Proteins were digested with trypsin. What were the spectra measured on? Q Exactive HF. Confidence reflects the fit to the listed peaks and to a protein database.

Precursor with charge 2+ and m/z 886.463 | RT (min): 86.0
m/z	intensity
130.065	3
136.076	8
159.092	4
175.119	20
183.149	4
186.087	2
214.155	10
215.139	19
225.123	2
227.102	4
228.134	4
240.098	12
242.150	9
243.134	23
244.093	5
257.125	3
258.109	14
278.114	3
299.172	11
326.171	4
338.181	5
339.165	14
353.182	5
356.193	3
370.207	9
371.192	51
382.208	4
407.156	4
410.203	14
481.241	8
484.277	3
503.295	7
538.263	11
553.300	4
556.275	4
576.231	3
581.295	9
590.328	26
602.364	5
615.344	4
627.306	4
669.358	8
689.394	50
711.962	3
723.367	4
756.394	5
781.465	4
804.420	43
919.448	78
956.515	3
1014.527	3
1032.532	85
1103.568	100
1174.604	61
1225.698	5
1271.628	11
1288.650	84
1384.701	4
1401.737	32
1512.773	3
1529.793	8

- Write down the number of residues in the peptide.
  It has 16 residues.

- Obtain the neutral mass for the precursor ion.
  1770.911 Da, the result of (m/z minus 1.00728) times 2.

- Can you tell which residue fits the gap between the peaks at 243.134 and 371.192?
  Subtraction gives 128.058, which matches the residue mass of glutamine (Q) (128.059).

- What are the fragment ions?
  175.119 = y1, 503.295 = y4, 590.328 = y5, 689.394 = y6, 804.420 = y7, 919.448 = y8, 1032.532 = y9, 1103.568 = y10, 1174.604 = y11, 1288.650 = y12, 1401.737 = y13, 1529.793 = y14, 243.134 = b2, 371.192 = b3, 484.277 = b4, 669.358 = b6, 1014.527 = y9-H2O, 1271.628 = y12-NH3, 1384.701 = y13-NH3, 1512.773 = y14-NH3, 756.394 = y14-H2O^2+, 225.123 = b2-H2O, 353.182 = b3-H2O, 581.295 = b5-NH3, 723.367 = b7-NH3, 215.139 = a2, 186.087 = int. NA, 214.155 = int. QL-CO, 228.134 = int. LN, 240.098 = int. EQ-H2O, 242.150 = int. QL, 257.125 = int. NAA, 258.109 = int. EQ, 299.172 = int. LNA, 356.193 = int. QLN, 370.207 = int. LNAA

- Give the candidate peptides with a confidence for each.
  IEQLNAAIDDVSSQLR
Estimated confidence: 0.99